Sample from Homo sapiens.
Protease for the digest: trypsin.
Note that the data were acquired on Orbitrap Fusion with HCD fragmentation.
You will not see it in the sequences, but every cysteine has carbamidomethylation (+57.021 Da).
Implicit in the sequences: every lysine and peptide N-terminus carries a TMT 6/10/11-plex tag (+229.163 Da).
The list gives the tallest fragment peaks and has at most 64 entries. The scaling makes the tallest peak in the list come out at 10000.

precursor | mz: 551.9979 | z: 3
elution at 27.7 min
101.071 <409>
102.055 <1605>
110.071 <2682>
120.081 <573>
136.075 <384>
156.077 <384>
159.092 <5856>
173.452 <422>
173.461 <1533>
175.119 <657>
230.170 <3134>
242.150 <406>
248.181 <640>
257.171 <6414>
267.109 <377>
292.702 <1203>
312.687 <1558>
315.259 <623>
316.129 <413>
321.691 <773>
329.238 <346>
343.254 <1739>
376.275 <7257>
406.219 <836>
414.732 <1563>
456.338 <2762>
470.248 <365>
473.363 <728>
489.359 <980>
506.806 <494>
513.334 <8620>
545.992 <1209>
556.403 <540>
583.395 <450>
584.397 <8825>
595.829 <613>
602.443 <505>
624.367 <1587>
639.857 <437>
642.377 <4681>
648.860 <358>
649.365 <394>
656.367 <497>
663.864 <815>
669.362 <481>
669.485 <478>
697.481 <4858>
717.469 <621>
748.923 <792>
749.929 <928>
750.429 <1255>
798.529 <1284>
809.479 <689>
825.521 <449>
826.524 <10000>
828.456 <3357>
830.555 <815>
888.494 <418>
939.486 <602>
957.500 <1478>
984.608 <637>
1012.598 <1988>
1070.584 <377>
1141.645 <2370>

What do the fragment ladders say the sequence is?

Converting the precursor at m/z 551.9979 (3+) to neutral mass gives 1652.972 Da.

y-ion series, C-terminus onward, starting at 19.018 (water plus a proton):
y1 376.275: +357.257 = K(+229.16)
y2 513.334: +137.059 = H
y3 642.377: +129.043 = E
y4 828.456: +186.079 = W
y5 957.500: +129.044 = E
y6 1070.584: +113.084 = L/I
MH+ - last y ion: 583.40 = a gap (residues unknown)

Start at 1.007 (a proton) and follow the b series from the N-terminus:
b1 343.254: +342.247 = L/I with the terminal +229.16
b2 456.338: +113.084 = L/I
b3 584.397: +128.059 = Q
b4 697.481: +113.084 = L/I
b5 826.524: +129.043 = E
b6 1012.598: +186.074 = W
b7 1141.645: +129.047 = E
(MH+ - H2O) less the final b ion: 494.32 = a gap that may be H + K(+229.16) (this step gives no order)

Match = ILQIEWEHK, mass (calc.) = 1652.966 Da. The ladders do not distinguish L from I.

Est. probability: 0.99
Fragment annotation:
ion	m/z
y(1)	376.275
y(2)	513.334
y(2)^2+	257.171
y(3)	642.377
y(3)^2+	321.691
y(4)	828.456
y(4)^2+	414.732
y(5)	957.500
y(6)	1070.584
y(8)^2+	656.367
b(1)	343.254
b(2)	456.338
b(3)	584.397
b(4)	697.481
b(5)	826.524
b(6)	1012.598
b(7)	1141.645
b(8)^2+	639.857
y(3)-H2O	624.367
y(3)-H2O^2+	312.687
y(4)-NH3^2+	406.219
y(5)-H2O	939.486
y(5)-H2O^2+	470.248
a(1)	315.259
a(3)	556.403
a(4)	669.485
a(5)	798.529
a(6)	984.608
precursor-H2O^3+	545.992
int. LQ	242.150
int. EH	267.109
int. EW	316.129
immonium Q	101.071
immonium E	102.055
immonium H	110.071
immonium W	159.092
tag ion	230.170